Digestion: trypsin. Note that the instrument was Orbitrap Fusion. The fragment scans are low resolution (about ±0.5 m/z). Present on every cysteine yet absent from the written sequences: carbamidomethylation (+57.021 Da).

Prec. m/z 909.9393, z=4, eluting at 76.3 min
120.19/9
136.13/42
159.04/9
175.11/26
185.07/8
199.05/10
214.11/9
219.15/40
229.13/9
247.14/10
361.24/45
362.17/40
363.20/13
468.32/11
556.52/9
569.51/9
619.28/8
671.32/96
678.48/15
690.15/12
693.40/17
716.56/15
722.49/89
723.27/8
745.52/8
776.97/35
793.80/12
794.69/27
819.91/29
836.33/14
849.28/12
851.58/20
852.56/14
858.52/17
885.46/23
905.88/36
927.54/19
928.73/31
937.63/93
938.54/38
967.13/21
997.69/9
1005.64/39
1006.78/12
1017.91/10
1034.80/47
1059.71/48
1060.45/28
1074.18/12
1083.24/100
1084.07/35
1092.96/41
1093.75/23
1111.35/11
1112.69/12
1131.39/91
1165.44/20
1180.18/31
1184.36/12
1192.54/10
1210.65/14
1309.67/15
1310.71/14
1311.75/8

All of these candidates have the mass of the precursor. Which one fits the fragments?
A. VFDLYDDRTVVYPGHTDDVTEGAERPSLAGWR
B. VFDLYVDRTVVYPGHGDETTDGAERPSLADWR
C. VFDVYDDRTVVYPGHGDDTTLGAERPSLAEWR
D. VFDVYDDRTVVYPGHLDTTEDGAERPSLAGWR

C (VFDVYDDRTVVYPGHGDDTTLGAERPSLAEWR).

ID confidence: 0.99
What each peak is: y20^2 at 1083.24, y18^3 at 671.32, y17^2 at 937.63, y20^3 at 722.49, y28^3 at 1059.71, y19^2 at 1034.80, y2 at 361.24, imm(Y) at 136.13, b30^3 or y29^3 at 1092.96, a2 at 219.15, y27^3 or y18^2 at 1005.64, y21^3 at 776.97, y31^3 at 1180.18, y1 at 175.11, y26^3 at 967.13, y15^2 at 851.58, y7 at 858.52, b11 at 1309.67, b7-H2O at 836.33, b11 M+1 at 1310.71, b10 at 1210.65, y20-H2O^2 at 1074.18, y19^3 at 690.15, b9 at 1111.35, b10-H2O at 1192.54, b2 at 247.14, imm(F) at 120.19, imm(W) at 159.04, b2-H2O at 229.13, b9^2 at 556.52